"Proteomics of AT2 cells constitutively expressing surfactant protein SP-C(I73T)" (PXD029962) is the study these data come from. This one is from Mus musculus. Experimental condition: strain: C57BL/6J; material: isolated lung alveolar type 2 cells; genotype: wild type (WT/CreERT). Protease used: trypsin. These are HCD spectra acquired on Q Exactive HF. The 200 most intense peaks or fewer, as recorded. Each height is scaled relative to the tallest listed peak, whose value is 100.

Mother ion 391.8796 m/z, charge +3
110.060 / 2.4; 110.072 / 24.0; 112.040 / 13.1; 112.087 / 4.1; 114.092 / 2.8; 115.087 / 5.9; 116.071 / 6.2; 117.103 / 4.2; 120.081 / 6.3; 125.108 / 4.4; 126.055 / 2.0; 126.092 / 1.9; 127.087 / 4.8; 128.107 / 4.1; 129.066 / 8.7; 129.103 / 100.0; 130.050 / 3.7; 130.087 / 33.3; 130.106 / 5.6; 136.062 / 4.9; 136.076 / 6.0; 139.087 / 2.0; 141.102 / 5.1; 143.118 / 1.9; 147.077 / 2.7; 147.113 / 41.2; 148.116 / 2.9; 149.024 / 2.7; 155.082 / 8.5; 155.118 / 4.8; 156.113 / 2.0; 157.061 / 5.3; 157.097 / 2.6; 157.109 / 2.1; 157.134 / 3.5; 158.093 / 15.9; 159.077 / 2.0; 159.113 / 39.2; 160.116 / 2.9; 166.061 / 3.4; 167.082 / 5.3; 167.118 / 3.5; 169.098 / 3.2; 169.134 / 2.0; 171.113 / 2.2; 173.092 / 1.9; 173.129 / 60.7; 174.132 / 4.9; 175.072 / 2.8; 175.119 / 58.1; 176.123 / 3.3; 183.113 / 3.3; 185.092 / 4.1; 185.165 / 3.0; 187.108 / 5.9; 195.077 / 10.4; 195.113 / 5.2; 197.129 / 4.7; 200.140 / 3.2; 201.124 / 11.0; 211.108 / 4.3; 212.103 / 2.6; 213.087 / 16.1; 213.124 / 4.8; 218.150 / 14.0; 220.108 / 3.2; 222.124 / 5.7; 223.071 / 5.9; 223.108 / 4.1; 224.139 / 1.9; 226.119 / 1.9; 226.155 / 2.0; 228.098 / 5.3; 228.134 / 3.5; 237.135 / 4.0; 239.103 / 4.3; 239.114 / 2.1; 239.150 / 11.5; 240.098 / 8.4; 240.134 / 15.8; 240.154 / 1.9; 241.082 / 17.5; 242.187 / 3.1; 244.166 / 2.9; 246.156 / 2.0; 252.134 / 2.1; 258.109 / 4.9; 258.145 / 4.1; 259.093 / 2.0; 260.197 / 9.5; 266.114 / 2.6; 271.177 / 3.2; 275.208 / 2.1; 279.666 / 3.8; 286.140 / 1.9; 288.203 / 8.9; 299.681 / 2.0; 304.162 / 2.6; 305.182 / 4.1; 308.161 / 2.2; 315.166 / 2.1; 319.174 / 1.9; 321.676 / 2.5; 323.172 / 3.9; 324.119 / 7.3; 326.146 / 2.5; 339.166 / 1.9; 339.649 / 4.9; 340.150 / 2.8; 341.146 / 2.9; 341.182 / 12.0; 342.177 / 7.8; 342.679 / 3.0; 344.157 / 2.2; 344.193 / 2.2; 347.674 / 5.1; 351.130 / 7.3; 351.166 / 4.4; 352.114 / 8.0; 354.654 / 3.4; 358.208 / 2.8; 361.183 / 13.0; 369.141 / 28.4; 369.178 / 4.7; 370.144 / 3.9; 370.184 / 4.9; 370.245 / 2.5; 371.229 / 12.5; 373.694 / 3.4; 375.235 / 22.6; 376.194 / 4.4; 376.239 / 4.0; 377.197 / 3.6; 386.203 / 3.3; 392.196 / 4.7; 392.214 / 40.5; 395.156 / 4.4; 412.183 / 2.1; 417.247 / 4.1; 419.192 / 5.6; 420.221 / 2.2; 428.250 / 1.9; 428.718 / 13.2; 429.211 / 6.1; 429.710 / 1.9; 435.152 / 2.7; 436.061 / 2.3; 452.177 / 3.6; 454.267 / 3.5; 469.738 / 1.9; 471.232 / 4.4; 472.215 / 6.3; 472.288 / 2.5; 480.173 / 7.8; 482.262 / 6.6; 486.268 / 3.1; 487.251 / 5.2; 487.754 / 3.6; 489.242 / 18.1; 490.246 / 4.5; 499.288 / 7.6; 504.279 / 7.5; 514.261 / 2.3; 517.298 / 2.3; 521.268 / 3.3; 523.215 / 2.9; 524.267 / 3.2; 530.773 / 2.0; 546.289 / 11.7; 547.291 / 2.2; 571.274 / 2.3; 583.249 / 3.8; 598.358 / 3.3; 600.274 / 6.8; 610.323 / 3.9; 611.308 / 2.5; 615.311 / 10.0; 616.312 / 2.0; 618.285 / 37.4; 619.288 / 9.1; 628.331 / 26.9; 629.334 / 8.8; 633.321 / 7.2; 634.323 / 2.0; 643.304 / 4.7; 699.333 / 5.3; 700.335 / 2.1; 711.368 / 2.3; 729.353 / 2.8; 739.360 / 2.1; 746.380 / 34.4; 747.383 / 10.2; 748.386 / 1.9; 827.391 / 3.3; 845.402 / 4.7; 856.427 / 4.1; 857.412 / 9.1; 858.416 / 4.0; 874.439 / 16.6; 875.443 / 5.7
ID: LSVQKEQGER (confidence 99%)
Modified residues: none
Formula: C48H84N16O18
Precursor error: +1.7 ppm
Bond coverage: 9 of 9
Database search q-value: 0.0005
Protein: Ciliary rootlet coiled-coil protein 2 (Crocc2, F6XLV1)
Protein's organism: Mus musculus
Precursor neutral mass: 1172.617 Da
Order taken from the database: none
Explained peaks: Imm-R-NH3 (112.087); y1-H2O (157.109); y1-NH3 (158.093); a2 (173.129); a2 13C (174.132); y1 (175.119); y1 13C (176.123); b2-H2O (183.113); b2 (201.124); y2 (304.162); int(SVQ) (315.166); y3-NH3 (344.157); y3 (361.183); y6²⁺ (373.694); precursor-NH3³⁺ (386.203); b4 (428.250); y7-H2O²⁺ (428.718); y7-NH3²⁺ (429.211); y7-NH3²⁺ 13C (429.710); y4-H2O (471.232); y4-NH3 (472.215); y4 (489.242); y4 13C (490.246); int(QKEQ) (514.261); y9²⁺ (530.773); y5-H2O (600.274); y5 (618.285); y5 13C (619.288); y6-NH3 (729.353); y6 (746.380); y6 13C (747.383); y6 13C2 (748.386); y7-H2O (856.427); y7-NH3 (857.412); y7-NH3 13C (858.416); y7 (874.439); y7 13C (875.443)